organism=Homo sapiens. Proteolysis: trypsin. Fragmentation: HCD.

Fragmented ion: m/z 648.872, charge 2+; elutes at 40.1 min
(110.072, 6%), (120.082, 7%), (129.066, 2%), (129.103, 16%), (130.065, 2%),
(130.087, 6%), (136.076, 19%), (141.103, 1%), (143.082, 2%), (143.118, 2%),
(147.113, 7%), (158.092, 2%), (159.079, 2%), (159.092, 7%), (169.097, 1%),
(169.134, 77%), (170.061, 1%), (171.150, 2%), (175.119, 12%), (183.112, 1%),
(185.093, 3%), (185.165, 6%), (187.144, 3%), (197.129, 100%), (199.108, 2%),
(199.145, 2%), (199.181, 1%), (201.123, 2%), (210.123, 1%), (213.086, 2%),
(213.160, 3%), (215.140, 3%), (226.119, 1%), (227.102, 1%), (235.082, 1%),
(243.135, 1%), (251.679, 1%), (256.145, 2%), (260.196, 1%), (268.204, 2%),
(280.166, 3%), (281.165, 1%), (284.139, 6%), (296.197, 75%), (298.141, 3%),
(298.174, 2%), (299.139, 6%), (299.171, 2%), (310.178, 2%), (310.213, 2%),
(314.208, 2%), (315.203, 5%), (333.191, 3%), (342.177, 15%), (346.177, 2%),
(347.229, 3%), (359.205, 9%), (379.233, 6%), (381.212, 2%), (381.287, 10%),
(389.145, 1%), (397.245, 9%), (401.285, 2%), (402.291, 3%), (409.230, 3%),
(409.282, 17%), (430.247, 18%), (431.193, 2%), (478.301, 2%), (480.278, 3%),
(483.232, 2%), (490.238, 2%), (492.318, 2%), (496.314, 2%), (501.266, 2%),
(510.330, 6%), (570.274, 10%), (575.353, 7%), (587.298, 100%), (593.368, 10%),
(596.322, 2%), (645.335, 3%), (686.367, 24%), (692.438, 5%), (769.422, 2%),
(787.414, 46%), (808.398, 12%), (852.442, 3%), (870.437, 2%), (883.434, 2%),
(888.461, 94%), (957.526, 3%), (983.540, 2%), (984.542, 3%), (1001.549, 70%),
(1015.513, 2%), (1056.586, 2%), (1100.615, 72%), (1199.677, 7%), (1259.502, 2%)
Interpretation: PVVLTTVPMPSR
Assignment confidence: 99%
Not ruled out: -
Mods: none; Theoretical neutral mass: 1295.7271 Da; Bond coverage: 9 of 11; Source protein: Cyclic AMP-dependent transcription factor ATF-6 beta (ATF6B, Q99941); Organism: Homo sapiens
Assigned peaks:
m/z 197.129: b2
m/z 587.298: y5
m/z 888.461: y8
m/z 169.134: a2
m/z 296.197: b3
m/z 1100.615: y10
m/z 1001.549: y9
m/z 787.414: y7
m/z 686.367: y6
m/z 409.282: b4
m/z 342.177: y3-17
m/z 175.119: y1
m/z 593.368: b6-18
m/z 570.274: y5-17
m/z 381.287: a4
m/z 359.205: y3
m/z 1199.677: y11
m/z 185.165: int VL-28
m/z 510.330: b5
m/z 692.438: b7-18
m/z 213.160: int VL
m/z 185.093: int PS
m/z 215.140: int LT
m/z 187.144: int LT-28
m/z 984.542: y9-18 isotope
m/z 280.166: int TVP-18
m/z 492.318: b5-18
m/z 983.540: y9-18
m/z 158.092: y1-17
m/z 298.174: int TVP
m/z 314.208: int VLT
m/z 199.145: int VV
m/z 268.204: a3
m/z 201.123: int TV
m/z 171.150: int VV-28
m/z 183.112: int TV-18